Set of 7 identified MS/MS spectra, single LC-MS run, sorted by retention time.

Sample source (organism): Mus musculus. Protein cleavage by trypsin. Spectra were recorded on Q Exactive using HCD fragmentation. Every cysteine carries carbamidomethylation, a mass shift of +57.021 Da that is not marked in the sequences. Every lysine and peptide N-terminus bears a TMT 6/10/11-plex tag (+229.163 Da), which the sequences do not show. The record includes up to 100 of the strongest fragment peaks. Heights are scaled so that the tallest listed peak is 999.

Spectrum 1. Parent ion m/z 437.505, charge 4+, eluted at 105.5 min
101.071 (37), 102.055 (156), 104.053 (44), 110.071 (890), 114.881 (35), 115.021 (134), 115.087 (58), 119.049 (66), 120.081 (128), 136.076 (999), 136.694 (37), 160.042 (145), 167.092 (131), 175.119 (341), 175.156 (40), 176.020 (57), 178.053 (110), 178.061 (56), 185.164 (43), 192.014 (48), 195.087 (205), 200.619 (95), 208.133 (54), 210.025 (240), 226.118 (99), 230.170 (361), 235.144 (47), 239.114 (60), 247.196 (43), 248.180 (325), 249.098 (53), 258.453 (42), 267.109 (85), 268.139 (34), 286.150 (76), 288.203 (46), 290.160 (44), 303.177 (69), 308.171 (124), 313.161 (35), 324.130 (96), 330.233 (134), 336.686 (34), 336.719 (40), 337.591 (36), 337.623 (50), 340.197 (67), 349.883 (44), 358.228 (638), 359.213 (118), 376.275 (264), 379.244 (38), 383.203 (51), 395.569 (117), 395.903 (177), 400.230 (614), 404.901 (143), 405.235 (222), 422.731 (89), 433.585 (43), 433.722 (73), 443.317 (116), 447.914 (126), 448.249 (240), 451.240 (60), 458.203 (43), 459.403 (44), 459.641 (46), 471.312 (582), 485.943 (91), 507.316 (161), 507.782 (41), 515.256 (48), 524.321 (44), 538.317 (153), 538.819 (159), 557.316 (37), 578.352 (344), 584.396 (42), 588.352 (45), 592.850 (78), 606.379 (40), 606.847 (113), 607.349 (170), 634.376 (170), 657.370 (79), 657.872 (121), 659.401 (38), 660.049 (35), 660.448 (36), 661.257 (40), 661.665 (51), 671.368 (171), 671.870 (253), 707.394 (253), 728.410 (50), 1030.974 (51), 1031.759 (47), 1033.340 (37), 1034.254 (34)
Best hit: QLYVLGHEAMK (confident)
Identified fragments: imm. Y at 136.08 | imm. H at 110.07 | b1 at 358.23 | b2 at 471.31 | whole tag at 230.17 | y3 at 578.35 | y1 at 376.28 | y4 at 707.39 | b3 at 634.38 | y2 at 507.32 | imm. E at 102.06 | a1 at 330.23 | int(LGH) at 308.17 | a2 at 443.32 | int(GHE) at 324.13 | y5++ at 422.73 | y6++ at 451.24 | imm. M at 104.05 | y7++ at 507.78 | a3 at 606.38 | imm. Q at 101.07 | y8++ at 557.32

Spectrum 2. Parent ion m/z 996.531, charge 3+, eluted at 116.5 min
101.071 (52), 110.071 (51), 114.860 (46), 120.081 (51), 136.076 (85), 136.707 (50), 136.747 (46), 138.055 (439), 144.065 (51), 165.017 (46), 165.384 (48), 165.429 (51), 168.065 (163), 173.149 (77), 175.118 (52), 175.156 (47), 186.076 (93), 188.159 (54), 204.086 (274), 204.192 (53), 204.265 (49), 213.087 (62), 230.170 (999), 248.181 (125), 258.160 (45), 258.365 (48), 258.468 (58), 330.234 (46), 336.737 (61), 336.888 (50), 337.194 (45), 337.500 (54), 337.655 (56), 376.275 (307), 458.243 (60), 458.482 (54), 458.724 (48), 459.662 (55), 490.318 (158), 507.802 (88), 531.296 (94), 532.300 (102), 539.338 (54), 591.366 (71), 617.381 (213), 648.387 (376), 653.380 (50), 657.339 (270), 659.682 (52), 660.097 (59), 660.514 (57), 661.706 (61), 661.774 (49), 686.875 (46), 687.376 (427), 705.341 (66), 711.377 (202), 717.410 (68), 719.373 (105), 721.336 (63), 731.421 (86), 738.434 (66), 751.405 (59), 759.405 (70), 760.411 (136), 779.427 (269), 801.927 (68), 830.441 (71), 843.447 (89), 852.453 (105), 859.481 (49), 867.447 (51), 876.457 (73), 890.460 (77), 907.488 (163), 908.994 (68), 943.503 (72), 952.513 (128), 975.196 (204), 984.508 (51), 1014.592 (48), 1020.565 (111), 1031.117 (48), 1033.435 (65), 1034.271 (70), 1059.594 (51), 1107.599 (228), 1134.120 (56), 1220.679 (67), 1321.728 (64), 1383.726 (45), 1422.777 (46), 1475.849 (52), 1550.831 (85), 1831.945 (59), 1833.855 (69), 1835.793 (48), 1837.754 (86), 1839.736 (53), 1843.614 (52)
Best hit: M[Oxidation]QTDKPFDQTTISLQMGTNK (confident)
Identified fragments: whole tag at 230.17 | y4 at 648.39 | y1 at 376.28 | b4-CH4SO at 657.34 | y5 at 779.43 | y8 at 1107.60 | precursor-CH4SO+++ at 975.20 | y6 at 907.49 | y2 at 490.32 | y7 at 1020.57 | b8++ at 719.37 | y12 at 1550.83 | y6-NH3 at 890.46 | y3 at 591.37 | int(DKPF) at 717.41 | y9 at 1220.68 | y10 at 1321.73 | b4 at 721.34 | y16++ at 1134.12 | imm. Q at 101.07 | imm. F at 120.08 | b13++ at 984.51 | b5-CH4SO at 1014.59 | y11 at 1422.78

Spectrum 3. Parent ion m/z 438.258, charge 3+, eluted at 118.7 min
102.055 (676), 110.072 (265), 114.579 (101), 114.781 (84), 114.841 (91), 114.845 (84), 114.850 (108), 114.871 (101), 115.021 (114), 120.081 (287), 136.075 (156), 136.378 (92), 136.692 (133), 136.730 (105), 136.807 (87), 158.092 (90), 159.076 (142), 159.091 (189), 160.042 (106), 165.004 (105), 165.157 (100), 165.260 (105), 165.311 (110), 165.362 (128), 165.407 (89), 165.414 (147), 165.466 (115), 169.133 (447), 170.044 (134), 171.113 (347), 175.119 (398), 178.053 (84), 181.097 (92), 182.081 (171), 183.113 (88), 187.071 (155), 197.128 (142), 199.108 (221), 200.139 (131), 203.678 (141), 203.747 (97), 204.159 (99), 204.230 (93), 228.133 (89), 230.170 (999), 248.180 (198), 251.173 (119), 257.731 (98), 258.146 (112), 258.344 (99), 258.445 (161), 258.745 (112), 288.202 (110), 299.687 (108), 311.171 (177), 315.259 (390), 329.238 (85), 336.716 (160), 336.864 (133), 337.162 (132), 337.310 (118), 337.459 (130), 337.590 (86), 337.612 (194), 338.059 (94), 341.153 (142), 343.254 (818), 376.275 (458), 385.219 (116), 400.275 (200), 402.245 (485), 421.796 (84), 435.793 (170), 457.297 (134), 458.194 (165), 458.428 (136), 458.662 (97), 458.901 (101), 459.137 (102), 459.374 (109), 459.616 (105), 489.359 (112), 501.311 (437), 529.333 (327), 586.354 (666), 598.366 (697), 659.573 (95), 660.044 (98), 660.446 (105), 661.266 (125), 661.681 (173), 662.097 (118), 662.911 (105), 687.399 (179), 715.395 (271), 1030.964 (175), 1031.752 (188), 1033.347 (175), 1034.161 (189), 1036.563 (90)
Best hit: LWGEPVNLR (confident)
Identified fragments: whole tag at 230.17 | b1 at 343.25 | y5 at 598.37 | imm. E at 102.06 | b3 at 586.35 | y3 at 402.25 | y4 at 501.31 | y1 at 175.12 | a1 at 315.26 | b2 at 529.33 | b4 at 715.40 | imm. W at 159.09 | a4 at 687.40 | int(PVN) at 311.17 | y3-NH3 at 385.22 | y2 at 288.20 | y5++ at 299.69 | y1-NH3 at 158.09

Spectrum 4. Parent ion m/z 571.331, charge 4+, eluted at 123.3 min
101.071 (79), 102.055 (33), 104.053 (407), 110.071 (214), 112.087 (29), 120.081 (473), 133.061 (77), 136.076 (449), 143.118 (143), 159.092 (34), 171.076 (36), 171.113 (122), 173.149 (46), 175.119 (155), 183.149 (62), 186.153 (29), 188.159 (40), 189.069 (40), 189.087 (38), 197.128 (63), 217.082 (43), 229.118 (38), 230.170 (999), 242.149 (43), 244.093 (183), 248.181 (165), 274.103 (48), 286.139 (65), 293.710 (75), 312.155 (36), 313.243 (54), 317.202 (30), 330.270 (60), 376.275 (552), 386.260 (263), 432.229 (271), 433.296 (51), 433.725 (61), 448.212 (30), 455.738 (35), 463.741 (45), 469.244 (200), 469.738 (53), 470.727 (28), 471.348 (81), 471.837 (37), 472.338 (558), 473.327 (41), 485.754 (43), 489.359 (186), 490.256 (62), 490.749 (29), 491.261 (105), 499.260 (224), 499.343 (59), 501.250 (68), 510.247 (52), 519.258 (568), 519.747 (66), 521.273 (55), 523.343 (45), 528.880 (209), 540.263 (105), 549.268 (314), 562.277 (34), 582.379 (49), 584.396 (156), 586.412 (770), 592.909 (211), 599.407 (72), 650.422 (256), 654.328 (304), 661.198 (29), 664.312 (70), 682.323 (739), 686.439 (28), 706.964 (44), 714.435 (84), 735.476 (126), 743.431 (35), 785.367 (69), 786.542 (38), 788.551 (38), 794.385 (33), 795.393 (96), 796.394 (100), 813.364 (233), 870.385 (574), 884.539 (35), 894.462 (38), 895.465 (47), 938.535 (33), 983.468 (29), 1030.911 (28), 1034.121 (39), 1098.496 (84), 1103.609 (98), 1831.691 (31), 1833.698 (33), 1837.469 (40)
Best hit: SDSYMGLDQIKPLK (confident)
Identified fragments: whole tag at 230.17 | y3 at 586.41 | b4 at 682.32 | b6 at 870.39 | b3 at 519.26 | y4++ at 472.34 | y1 at 376.28 | imm. Y at 136.08 | imm. M at 104.05 | a4 at 654.33 | b2 at 432.23 | y7++ at 650.42 | b5 at 813.36 | y6++ at 592.91 | y5++ at 528.88 | y2 at 489.36 | int(DQ) at 244.09 | y6-NH3++ at 584.40 | int(GL-CO) at 143.12 | y9++ at 735.48 | int(GL) at 171.11 | a3 at 491.26 | b8 at 1098.50 | int(DQIK) at 714.44 | y2-H2O at 471.35 | imm. Q at 101.07 | y3++ at 293.71 | int(QIK) at 599.41 | b4-H2O at 664.31 | a5 at 785.37 | b3-H2O at 501.25 | int(GLD) at 286.14 | y8++ at 706.96 | int(QI) at 242.15 | int(MG) at 189.07 | int(LD) at 229.12 | b1 at 317.20 | b7 at 983.47

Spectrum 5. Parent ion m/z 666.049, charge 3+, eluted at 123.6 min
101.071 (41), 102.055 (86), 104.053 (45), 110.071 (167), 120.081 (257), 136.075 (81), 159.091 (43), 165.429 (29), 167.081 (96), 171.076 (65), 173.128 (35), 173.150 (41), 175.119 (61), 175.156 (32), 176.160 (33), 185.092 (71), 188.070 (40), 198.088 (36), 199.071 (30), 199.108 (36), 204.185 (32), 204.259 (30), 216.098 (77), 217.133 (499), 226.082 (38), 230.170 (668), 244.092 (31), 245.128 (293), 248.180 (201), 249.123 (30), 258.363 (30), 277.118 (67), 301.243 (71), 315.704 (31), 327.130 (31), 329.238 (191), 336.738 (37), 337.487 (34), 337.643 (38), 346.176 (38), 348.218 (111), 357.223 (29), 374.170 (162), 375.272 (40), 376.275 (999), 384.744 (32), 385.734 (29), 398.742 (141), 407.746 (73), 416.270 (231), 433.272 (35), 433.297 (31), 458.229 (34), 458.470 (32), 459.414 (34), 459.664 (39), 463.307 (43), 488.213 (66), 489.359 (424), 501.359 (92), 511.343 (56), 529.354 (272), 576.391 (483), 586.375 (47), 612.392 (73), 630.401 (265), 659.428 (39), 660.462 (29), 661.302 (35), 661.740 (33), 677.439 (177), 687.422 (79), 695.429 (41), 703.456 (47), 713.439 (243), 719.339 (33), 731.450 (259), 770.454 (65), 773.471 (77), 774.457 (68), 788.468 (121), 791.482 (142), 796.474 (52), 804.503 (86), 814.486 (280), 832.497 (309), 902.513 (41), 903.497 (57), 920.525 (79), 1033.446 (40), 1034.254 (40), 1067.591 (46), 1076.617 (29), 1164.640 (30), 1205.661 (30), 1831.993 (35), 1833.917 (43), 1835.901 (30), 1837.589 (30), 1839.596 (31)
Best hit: VSITTTPFENTSIK (confident)
Identified fragments: y1 at 376.28 | whole tag at 230.17 | int(PF-CO) at 217.13 | y3 at 576.39 | y2 at 489.36 | b6 at 832.50 | int(PF) at 245.13 | b6-H2O at 814.49 | b3 at 529.35 | b4 at 630.40 | b5 at 731.45 | imm. F at 120.08 | b5-H2O at 713.44 | b2 at 416.27 | b1 at 329.24 | y4 at 677.44 | int(PFE) at 374.17 | y5 at 791.48 | a3 at 501.36 | imm. E at 102.06 | a6 at 804.50 | y6 at 920.53 | int(NT) at 216.10 | y5-H2O at 773.47 | b4-H2O at 612.39 | a1 at 301.24 | y5-NH3 at 774.46 | int(FE) at 277.12 | int(PFEN) at 488.21 | y6-NH3 at 903.50 | b3-H2O at 511.34 | a5 at 703.46 | y7 at 1067.59 | y6-H2O at 902.51 | y4-H2O at 659.43 | int(TPF) at 346.18 | int(EN-H2O) at 226.08 | int(NT-H2O) at 198.09 | int(TP) at 199.11 | int(EN) at 244.09 | y8 at 1164.64 | int(FE-CO) at 249.12 | b9 at 1205.66 | b8 at 1076.62

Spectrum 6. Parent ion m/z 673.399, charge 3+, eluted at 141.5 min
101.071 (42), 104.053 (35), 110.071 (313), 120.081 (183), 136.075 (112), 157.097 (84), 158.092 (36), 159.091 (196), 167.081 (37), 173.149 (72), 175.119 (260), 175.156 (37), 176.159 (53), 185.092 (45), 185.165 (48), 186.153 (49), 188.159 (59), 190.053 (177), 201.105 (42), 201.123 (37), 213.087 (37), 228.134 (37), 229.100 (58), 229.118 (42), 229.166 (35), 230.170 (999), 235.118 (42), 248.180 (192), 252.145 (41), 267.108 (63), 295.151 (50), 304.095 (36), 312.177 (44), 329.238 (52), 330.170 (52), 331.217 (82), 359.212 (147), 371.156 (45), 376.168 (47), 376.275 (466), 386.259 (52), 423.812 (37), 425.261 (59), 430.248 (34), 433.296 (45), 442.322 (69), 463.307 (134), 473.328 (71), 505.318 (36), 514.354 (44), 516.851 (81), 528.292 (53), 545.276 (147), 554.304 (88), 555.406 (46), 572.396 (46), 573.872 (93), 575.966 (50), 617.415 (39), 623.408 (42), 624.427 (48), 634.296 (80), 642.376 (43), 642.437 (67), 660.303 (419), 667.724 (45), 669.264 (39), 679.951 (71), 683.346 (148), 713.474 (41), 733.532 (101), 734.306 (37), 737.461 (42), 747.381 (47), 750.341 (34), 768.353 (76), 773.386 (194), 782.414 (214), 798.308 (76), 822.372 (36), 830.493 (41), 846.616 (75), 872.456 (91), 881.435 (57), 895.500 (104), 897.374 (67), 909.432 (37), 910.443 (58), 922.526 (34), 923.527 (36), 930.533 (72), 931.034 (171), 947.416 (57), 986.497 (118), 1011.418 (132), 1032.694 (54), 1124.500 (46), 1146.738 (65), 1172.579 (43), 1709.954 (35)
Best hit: EADDIVNWLKK (confident)
Identified fragments: whole tag at 230.17 | y1 at 376.28 | b4 at 660.30 | imm. W at 159.09 | b5 at 773.39 | b3 at 545.28 | b1 at 359.21 | b7 at 986.50 | y2 at 733.53 | y5++ at 573.87 | b6 at 872.46 | a1 at 331.22 | y4++ at 516.85 | y3 at 846.62 | y7++ at 679.95 | y5 at 1146.74 | y4 at 1032.69 | precursor-NH3+++ at 667.72 | b8 at 1172.58 | y6++ at 623.41 | y8++ at 737.46 | y10++ at 830.49 | y3++ at 423.81 | b2 at 430.25

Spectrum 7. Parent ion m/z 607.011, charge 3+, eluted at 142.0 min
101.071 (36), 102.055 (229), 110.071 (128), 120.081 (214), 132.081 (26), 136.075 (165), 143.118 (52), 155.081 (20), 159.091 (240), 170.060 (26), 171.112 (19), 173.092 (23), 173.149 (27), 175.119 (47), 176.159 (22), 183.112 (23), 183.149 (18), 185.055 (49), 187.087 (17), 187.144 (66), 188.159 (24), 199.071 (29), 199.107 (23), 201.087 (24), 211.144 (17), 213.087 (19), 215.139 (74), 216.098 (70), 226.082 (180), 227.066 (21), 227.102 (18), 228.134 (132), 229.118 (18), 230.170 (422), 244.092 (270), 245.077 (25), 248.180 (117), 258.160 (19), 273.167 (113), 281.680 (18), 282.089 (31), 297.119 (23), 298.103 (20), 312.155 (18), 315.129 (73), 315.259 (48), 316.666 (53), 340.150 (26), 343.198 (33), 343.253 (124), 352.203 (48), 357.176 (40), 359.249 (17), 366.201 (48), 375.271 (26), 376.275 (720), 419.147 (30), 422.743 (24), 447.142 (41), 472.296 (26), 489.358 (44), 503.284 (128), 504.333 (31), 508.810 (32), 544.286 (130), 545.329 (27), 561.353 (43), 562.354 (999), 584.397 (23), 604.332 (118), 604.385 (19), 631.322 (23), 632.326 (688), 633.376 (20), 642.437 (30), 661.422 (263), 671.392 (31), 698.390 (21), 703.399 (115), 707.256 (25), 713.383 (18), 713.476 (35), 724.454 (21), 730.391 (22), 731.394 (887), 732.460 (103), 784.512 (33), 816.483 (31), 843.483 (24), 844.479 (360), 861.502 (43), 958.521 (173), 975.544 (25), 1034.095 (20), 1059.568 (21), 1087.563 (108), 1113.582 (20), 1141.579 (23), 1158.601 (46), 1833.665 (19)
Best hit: ICEVINEAVWK (confident)
Identified fragments: y2 at 562.35 | b4 at 731.39 | y1 at 376.28 | b3 at 632.33 | whole tag at 230.17 | b5 at 844.48 | int(NE) at 244.09 | y3 at 661.42 | imm. W at 159.09 | imm. E at 102.06 | int(NE-H2O) at 226.08 | b6 at 958.52 | int(IN) at 228.13 | b2 at 503.28 | b1 at 343.25 | a3 at 604.33 | a4 at 703.40 | y2-NH3++ at 273.17 | b7 at 1087.56 | y4 at 732.46 | int(NEA) at 315.13 | int(NE-CO) at 216.10 | int(AV-CO) at 143.12 | a1 at 315.26 | b8 at 1158.60 | y5 at 861.50 | int(INE) at 357.18 | a5 at 816.48 | y2-NH3 at 545.33 | y6 at 975.54 | y5-NH3++ at 422.74 | int(EA) at 201.09 | int(NEA-H2O) at 297.12 | b8-NH3 at 1141.58 | int(EA-CO) at 173.09 | a7 at 1059.57 | int(AV) at 171.11 | b4-H2O at 713.38 | int(EV) at 229.12 | y2++ at 281.68 | y1-NH3 at 359.25